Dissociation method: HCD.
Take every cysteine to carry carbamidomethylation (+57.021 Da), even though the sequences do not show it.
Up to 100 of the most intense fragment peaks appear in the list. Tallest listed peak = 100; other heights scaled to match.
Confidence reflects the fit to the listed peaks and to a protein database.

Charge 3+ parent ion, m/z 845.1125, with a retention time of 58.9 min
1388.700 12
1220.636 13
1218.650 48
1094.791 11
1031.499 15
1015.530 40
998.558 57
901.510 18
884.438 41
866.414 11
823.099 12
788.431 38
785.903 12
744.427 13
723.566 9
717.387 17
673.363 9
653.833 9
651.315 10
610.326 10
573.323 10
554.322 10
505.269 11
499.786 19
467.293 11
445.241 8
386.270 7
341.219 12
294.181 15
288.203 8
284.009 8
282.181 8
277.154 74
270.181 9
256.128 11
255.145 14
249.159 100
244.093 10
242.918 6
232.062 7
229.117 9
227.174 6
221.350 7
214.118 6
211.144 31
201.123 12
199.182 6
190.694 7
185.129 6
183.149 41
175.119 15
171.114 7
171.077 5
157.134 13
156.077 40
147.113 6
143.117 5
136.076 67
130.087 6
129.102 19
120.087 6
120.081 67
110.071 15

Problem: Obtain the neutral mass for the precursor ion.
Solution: (m/z − 1.00728) × 3 = 2532.316 Da.

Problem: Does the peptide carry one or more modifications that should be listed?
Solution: Negative.

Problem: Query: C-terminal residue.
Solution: H, that is, histidine.

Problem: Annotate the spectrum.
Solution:
y1 +H	156.077
y2 +V	255.145
y4 +IV	467.293
y5 +S	554.322
y6 +Y	717.387
y7 +A	788.431
y8 +I	901.510
y9 +P	998.558
y9(2+)	499.786
y10(2+) +F	573.323
y12(2+) +AE	673.363
b2 +YI	277.154
b4 +VE	505.269
b12	1388.700
a2	249.159
internal IA-CO	157.134
internal PL-CO	183.149
internal IA	185.129
internal LS	201.123
internal PL	211.144
internal VE	229.117
internal PIA	282.181
internal PIAY	445.241
imm(H)	110.071
imm(F)	120.081
imm(Y)	136.076

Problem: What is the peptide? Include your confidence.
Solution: YIVEPLSKEEAEFPIAYSIVVH (99%)

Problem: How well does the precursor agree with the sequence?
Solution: The m/z calculates to 845.1123, so the error is +0.2 ppm.

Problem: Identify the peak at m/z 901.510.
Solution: The annotation at m/z 901.510 is y8, which stands for the last 8 residues (IAYSIVVH), charge 1+.